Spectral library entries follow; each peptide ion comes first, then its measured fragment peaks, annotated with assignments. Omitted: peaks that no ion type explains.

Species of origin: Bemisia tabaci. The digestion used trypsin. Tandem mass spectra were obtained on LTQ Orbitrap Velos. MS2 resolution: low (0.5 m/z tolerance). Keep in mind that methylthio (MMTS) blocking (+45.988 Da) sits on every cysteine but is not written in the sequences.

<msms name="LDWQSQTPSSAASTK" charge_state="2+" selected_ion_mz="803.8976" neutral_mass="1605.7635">
<ions>
  <Peak mz="543.28" intensity="9.39" label="b4"/>
  <Peak mz="564.24" intensity="4.55" label="y6"/>
  <Peak mz="612.12" intensity="6.48" label="b5-H2O"/>
  <Peak mz="630.26" intensity="7.84" label="b5"/>
  <Peak mz="689.75" intensity="23.91" label="y13²⁺"/>
  <Peak mz="740.43" intensity="7.23" label="b6-H2O"/>
  <Peak mz="741.33" intensity="8.68" label="b6-NH3"/>
  <Peak mz="748.33" intensity="100.00" label="y8"/>
  <Peak mz="749.37" intensity="24.48" label="y8+i"/>
  <Peak mz="758.34" intensity="19.06" label="b6"/>
  <Peak mz="794.88" intensity="42.77" label="precursor-H2O²⁺"/>
  <Peak mz="841.33" intensity="14.60" label="b7-H2O"/>
  <Peak mz="849.34" intensity="57.67" label="y9"/>
  <Peak mz="850.31" intensity="19.95" label="y9+i"/>
  <Peak mz="859.31" intensity="27.47" label="b7"/>
  <Peak mz="860.36" intensity="7.97" label="b7+i"/>
  <Peak mz="960.32" intensity="7.56" label="y10-NH3"/>
  <Peak mz="977.40" intensity="19.84" label="y10"/>
  <Peak mz="1046.43" intensity="8.17" label="y11-H2O"/>
  <Peak mz="1064.35" intensity="52.78" label="y11"/>
  <Peak mz="1065.36" intensity="20.69" label="y11+i"/>
  <Peak mz="1192.42" intensity="9.92" label="y12"/>
  <Peak mz="1193.49" intensity="4.18" label="y12+i"/>
  <Peak mz="1272.39" intensity="8.89" label="b12"/>
</ions>
</msms>
ID confidence: 90%